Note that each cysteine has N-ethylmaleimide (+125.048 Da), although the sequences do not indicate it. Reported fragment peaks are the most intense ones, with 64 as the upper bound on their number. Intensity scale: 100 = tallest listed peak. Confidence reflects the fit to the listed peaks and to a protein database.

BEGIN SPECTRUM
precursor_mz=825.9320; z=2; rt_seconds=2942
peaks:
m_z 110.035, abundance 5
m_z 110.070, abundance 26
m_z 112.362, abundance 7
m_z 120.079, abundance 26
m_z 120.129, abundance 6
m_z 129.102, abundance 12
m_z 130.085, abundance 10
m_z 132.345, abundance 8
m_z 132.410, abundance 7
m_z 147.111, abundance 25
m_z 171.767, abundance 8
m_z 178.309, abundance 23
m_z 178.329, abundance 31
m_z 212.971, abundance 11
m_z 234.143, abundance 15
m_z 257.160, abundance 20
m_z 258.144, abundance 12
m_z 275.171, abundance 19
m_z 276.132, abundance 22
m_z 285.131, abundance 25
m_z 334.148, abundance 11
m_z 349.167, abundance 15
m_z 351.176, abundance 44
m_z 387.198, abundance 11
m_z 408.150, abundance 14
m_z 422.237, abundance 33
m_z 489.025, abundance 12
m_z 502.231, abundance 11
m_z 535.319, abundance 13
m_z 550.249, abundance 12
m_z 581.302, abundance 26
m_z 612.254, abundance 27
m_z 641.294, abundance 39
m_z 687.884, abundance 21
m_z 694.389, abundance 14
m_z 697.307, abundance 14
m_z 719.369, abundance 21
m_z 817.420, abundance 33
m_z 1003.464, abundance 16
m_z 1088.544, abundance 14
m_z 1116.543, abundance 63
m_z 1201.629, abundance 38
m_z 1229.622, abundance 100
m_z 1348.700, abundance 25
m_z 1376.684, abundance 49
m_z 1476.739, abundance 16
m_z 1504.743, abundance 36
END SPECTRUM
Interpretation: FEGNRPTNSIIFQK (confidence 45%); or FEGNRPTNSILFQK (confidence 45%)
The I/L forms fit the peaks equally well.
Peak assignments (best match): immonium F at 120.079, y1-H2O at 129.102, y1-NH3 at 130.085, y1 at 147.111, y2-H2O at 257.160, y2-NH3 at 258.144, y2 at 275.171, int. FQ at 276.132, y3 at 422.237, b9(2+) at 502.231, y4 at 535.319, y12(2+) at 687.884, prec-NH3(2+) at 817.420, b9 at 1003.464, a10 at 1088.544, b10 at 1116.543, a11 at 1201.629, b11 at 1229.622, a12 at 1348.700, b12 at 1376.684, b13 at 1504.743

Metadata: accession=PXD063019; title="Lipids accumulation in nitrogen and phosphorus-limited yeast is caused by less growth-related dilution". The study's record names Yarrowia lipolytica and Rhodotorula toruloides. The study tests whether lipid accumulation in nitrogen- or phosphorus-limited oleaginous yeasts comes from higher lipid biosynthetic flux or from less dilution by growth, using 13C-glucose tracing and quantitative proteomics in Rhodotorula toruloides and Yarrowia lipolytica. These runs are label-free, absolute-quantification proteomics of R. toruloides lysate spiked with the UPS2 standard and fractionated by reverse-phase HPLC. Recorded for this sample: strain: IFO0880; material: cells; method: label-free data-dependent acquisition, Orbitrap Fusion Lumos. Enzyme: trypsin. For these spectra the fragmentation method was HCD.